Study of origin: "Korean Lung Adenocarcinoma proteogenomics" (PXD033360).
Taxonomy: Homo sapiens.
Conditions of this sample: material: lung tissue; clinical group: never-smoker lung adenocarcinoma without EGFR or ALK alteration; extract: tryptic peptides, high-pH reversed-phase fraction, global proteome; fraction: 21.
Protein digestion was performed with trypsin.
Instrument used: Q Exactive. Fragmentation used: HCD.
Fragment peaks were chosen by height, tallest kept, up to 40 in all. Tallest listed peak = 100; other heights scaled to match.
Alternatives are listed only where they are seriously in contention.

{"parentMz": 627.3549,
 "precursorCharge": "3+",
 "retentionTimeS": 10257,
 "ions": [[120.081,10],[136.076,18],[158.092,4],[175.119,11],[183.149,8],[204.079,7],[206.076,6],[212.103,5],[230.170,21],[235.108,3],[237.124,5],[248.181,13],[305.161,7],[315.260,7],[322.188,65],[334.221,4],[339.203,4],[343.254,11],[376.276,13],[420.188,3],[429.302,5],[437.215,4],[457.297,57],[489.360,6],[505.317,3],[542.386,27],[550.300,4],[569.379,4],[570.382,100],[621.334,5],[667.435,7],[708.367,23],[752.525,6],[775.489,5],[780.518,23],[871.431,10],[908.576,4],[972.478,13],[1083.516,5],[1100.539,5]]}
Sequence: [+229.1629]-INLPIQTYSALN[+0.9840]FR
Conf.: confident
Close rivals: none close
Formula: C84[13C]4H139N20[15N]O24 | Monoisotopic mass: 1879.0406 Da | Mass error: +1.2 ppm | Matched intensity: 85% | Bond coverage: 13 of 13 | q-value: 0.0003 | Protein: Desmin (DES, P17661) | Position in protein: 416-429 | Taxon: Homo sapiens | Residues whose order the peaks leave open: none
Peaks accounted for:
| m/z | ion |
|---|---|
| 175.119 | y1 |
| 322.188 | y2 |
| 437.215 | y3 |
| 550.300 | y4 |
| 621.334 | y5 |
| 708.367 | y6 |
| 871.431 | y7 |
| 972.478 | y8 |
| 1100.539 | y9 |
| 343.254 | b1 |
| 457.297 | b2 |
| 570.382 | b3 |
| 667.435 | b4 |
| 780.518 | b5 |
| 908.576 | b6 |
| 158.092 | y1-NH3 |
| 305.161 | y2-NH3 |
| 420.188 | y3-NH3 |
| 1083.516 | y9-NH3 |
| 315.260 | a1 |
| 429.302 | a2 |
| 542.386 | a3 |
| 752.525 | a5 |
| 339.203 | internal PIQ |
| 120.081 | F immonium |
| 136.076 | Y immonium |
| 230.170 | whole tag |